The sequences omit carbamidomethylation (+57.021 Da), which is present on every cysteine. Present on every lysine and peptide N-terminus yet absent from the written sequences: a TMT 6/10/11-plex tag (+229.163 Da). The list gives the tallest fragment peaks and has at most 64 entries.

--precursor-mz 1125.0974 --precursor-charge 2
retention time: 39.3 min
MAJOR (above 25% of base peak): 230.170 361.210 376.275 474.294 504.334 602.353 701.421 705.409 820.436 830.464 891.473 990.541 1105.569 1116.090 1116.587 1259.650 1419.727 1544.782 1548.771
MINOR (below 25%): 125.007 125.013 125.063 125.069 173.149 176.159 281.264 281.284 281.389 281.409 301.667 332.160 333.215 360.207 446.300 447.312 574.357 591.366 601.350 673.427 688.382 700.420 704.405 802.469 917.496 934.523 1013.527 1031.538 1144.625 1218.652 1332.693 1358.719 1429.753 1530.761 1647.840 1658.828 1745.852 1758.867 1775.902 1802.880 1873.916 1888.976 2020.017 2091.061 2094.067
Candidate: MIQVESNLDVADNSGAK
Probability: 99%
Close rivals: n/a
PTMs: only the fixed ones
Elemental formula: C89[13C]8H163N23[15N]2O33S
Calculated mass: 2248.1775 Da
Precursor mass error: +1.2 ppm
Share of listed intensity explained: 88%
Bonds covered: 16 of 16
Observed mass: 2248.180 Da
Order taken from the database: none
Ion assignments: 376.28 = y1+, 447.31 = y2+, 504.33 = y3+, 591.37 = y4+, 705.41 = y5+, 820.44 = y6+, 891.47 = y7+, 990.54 = y8+, 1105.57 = y9+, 1218.65 = y10+, 1332.69 = y11+, 1419.73 = y12+, 1548.77 = y13+, 1647.84 = y14+, 1775.90 = y15+, 1888.98 = y16+, 361.21 = b1+, 474.29 = b2+, 602.35 = b3+, 701.42 = b4+, 830.46 = b5+, 917.50 = b6+, 1031.54 = b7+, 1144.63 = b8+, 1259.65 = b9+, 1358.72 = b10+, 1429.75 = b11+, 1544.78 = b12+, 1658.83 = b13+, 1745.85 = b14+, 1802.88 = b15+, 1873.92 = b16+, 688.38 = y5-NH3+, 1530.76 = y13-H2O+, 1758.87 = y15-NH3+, 1013.53 = b7-H2O+, 333.22 = a1+, 446.30 = a2+, 574.36 = a3+, 673.43 = a4+, 802.47 = a5+, 1116.09 = precursor-H2O++, 1116.59 = precursor-NH3++, 230.17 = whole tag

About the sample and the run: Species of origin: Oceanidesulfovibrio marinus. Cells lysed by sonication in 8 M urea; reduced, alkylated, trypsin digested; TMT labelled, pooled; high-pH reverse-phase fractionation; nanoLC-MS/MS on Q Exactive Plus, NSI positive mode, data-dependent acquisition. Recorded for this sample: run type: fraction series; strain: CS1; material: cells. Enzyme used for proteolysis: trypsin. Precursors were fragmented using HCD; instrument: Q Exactive Plus.